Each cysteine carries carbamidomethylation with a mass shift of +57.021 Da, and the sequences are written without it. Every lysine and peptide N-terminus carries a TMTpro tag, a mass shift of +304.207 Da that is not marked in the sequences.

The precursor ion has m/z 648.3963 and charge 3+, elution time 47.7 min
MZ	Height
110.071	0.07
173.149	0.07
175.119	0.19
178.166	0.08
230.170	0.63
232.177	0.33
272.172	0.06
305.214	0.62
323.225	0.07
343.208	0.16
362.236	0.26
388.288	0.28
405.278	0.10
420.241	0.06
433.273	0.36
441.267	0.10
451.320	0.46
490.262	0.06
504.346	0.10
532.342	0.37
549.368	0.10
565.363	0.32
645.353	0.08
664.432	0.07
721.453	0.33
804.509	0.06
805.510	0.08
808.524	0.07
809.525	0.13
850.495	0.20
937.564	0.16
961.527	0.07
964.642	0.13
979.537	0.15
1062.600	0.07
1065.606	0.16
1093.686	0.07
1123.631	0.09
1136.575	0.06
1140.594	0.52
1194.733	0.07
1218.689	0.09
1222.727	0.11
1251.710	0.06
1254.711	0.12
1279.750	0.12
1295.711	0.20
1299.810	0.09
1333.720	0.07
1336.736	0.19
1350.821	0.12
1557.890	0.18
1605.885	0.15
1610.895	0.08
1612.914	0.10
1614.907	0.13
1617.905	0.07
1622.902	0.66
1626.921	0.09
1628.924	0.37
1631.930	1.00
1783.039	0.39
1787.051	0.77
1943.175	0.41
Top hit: GAVKEEGVNK [confident]
Molecular formula: C67[13C]21H150N16[15N]6O25
Precursor mass error: +0.1 ppm
Taxon: Mus musculus
Neutral mass: 1942.167 Da
Residues whose order the peaks leave open: none
Assigned peaks:
  305.214 tag ion
  362.236 b1
  405.278 a2
  433.273 b2
  451.320 y1
  504.346 a3
  532.342 b3
  565.363 y2
  664.432 y3
  721.453 y4
  850.495 y5
  961.527 y6-H2O
  964.642 b4
  979.537 y6
  1093.686 b5
  1194.733 a6
  1222.727 b6
  1279.750 b7
  1943.175 precursor

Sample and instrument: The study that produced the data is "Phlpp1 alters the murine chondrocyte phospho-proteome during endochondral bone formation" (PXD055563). Sampled organism(s): Mus musculus. Sample details: material: chondrocytes; extract: total protein (unenriched); fraction: 07. Protein cleavage by trypsin. Acquisition was done on Orbitrap Fusion Lumos.